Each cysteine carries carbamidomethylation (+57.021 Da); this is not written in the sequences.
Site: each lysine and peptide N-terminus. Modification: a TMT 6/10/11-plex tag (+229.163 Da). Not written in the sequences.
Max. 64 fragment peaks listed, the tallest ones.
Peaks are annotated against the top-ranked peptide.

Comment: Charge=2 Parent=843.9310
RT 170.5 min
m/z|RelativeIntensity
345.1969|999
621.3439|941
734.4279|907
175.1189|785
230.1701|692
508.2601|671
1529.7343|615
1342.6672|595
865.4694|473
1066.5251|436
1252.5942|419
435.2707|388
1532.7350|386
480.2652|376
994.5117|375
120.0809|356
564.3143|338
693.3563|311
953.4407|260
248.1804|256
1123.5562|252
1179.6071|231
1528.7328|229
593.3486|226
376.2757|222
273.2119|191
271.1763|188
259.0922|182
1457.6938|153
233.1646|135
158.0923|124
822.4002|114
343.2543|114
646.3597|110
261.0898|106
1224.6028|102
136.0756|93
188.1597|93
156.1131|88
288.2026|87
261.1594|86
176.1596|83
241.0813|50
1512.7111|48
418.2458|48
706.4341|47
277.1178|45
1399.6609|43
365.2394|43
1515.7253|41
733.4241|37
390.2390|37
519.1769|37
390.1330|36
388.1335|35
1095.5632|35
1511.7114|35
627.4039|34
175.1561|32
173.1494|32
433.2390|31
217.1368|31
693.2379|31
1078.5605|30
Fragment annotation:
y1 175.1189
y2 288.2026
y3 435.2707
y4 564.3143
y5 693.3563
y6 822.4002
y7 953.4407
y8 1066.5251
y9 1179.6071
y10 1342.6672
b1 345.1969
b2 508.2601
b3 621.3439
b4 734.4279
b5 865.4694
b6 994.5117
b7 1123.5562
b8 1252.5942
b9 1399.6609
y1-17 158.0923
y2-17 271.1763
y3-17 418.2458
a2 480.2652
a3 593.3486
a4 706.4341
a7 1095.5632
a8 1224.6028
internal FI-28 233.1646
internal EE-18 241.0813
internal EE 259.0922
internal ME 261.0898
internal FI 261.1594
internal EF 277.1178
internal EEE 388.1335
internal MEE 390.1330
internal YLL 390.2390
internal MEEE 519.1769
imm(F) 120.0809
imm(Y) 136.0756
tag ion 230.1701
Assignment: DYLLMEEEFIR 0.99
Mods: only the fixed ones
Elemental formula: C74[13C]4H120N15[15N]O23S
Calculated mass: 1685.8537 Da
Error: -3.7 ppm
Backbone bonds with an ion: 10 of 10
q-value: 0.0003
Protein match: 26S proteasome regulatory subunit 4 (PSMC1, P62191)
Taxon: Homo sapiens
Precursor neutral mass: 1685.847 Da

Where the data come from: The sample analysed here came from Homo sapiens. Recorded for this sample: material: lung tissue; clinical group: never-smoker lung adenocarcinoma without EGFR or ALK alteration; extract: tryptic peptides, high-pH reversed-phase fraction, global proteome; fraction: 23. Proteolysis: trypsin. Instrument: Q Exactive; fragmentation: HCD.